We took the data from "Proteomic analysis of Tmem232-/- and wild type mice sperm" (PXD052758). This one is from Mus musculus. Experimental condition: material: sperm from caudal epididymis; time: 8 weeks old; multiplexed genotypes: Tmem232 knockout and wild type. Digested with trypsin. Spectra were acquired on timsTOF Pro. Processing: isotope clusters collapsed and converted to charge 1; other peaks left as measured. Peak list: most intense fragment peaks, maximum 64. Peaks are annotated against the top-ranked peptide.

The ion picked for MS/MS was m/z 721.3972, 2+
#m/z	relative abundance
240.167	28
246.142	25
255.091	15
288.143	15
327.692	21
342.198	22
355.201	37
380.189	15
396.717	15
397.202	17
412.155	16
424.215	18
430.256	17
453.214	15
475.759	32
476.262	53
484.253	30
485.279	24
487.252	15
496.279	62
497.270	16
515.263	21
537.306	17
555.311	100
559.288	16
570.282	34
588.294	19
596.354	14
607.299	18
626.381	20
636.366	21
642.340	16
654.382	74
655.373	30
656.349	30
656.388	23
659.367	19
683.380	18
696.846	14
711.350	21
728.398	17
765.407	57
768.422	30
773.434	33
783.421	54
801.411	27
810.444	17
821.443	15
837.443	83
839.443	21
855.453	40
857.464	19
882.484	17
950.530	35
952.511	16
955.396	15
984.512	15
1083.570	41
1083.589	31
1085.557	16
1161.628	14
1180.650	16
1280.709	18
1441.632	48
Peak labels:
y2 246.142
y3-NH3 342.198
b4 397.202
b5 496.279
y6-NH3 642.340
y6 659.367
b8-H2O 765.407
b8 783.421
b9 882.484
b11 1083.570
Sequences that fit:
1. VEPAVSSIVNSIQV, 85%
Mods: none | Chemical formula: C63H108N16O22 | Monoisotopic mass: 1440.7824 Da | Mass error: -1.8 ppm | Explained intensity: 19% | Cleavages seen: 6 of 13 | From protein: Ribosome-binding protein 1 (Rrbp1, Q99PL5) | Position in protein: 149-162 | Protein's organism: Mus musculus | Neutral mass: 1440.780 Da